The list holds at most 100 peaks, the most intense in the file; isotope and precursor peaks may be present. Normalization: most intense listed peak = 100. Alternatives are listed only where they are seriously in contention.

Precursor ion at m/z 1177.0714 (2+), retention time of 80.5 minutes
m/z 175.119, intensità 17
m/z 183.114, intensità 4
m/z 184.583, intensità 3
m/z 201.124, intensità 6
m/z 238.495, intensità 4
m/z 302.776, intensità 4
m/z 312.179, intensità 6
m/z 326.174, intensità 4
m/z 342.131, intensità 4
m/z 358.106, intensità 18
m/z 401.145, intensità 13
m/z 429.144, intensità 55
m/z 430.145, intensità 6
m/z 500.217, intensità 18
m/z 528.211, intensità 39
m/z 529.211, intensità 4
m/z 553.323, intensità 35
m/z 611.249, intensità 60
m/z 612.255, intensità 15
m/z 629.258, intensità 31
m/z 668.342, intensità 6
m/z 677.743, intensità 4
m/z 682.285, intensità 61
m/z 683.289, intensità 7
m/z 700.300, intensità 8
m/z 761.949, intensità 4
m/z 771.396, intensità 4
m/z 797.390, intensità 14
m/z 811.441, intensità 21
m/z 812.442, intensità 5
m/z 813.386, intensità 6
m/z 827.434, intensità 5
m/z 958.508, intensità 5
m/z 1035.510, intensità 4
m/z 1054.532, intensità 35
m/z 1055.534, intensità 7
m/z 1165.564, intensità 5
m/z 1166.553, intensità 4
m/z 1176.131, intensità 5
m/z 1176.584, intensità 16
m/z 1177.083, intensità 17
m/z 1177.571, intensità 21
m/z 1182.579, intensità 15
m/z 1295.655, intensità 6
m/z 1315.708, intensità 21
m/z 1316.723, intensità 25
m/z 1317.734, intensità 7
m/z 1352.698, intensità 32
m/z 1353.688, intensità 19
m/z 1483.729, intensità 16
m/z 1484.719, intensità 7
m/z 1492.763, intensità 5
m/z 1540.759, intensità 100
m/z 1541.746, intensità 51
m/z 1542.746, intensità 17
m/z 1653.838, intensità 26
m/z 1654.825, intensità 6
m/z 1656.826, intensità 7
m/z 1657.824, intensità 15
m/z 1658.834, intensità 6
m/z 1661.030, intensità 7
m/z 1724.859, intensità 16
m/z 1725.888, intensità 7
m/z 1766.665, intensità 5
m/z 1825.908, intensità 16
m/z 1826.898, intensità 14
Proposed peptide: (-17.03)-QMDAVTAIGMGLQGSLEDQLHR - confident
Mods: cyclisation to pyroglutamate on the N-terminus
Formula: C98H161N29O34S2
Mass error: +3.4 ppm
Explained intensity: 67%
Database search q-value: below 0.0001
Protein: Alpha-actinin, sarcomeric (Actn, P18091)
Protein positions: 681-702
Protein's organism: Drosophila melanogaster
Observed mass: 2352.128 Da
Order not fixed by the main ion series: Q1-D3, G14-L16, Q19-L20
Peak annotations: y1 at 175.119; internal-VT-18 at 183.114; internal-VT at 201.124; y2 at 312.179; b3 at 358.106; b4 at 429.144; b4 M+1 at 430.145; a5 at 500.217; b5 at 528.211; b5 M+1 at 529.211; y4 at 553.323; b6-18 at 611.249; b6-18 M+1 at 612.255; b6 at 629.258; y5 at 668.342; b7-18 at 682.285; b7-18 M+1 at 683.289; b7 at 700.300; y6 at 797.390; b8 at 813.386; y15^2+ at 827.434; y9 at 1054.532; y9 M+1 at 1055.534; y10-17 at 1165.564; y10 at 1182.579; y11 at 1295.655; y12 at 1352.698; y13 at 1483.729; y14 at 1540.759; y15 at 1653.838; y16 at 1724.859; y17 at 1825.908; y17 M+1 at 1826.898

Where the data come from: Sample source (organism): Drosophila melanogaster. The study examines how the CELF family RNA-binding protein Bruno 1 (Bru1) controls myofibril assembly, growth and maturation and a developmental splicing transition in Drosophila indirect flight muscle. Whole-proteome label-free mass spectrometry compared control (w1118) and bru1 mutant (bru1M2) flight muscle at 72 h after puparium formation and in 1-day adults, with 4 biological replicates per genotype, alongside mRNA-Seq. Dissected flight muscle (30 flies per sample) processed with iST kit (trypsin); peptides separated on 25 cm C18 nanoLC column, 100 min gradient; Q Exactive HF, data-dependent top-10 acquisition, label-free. Sample conditions: material: flight muscle. The peptides result from digestion with trypsin. Peptides were fragmented with HCD and the spectra were recorded on Q Exactive HF.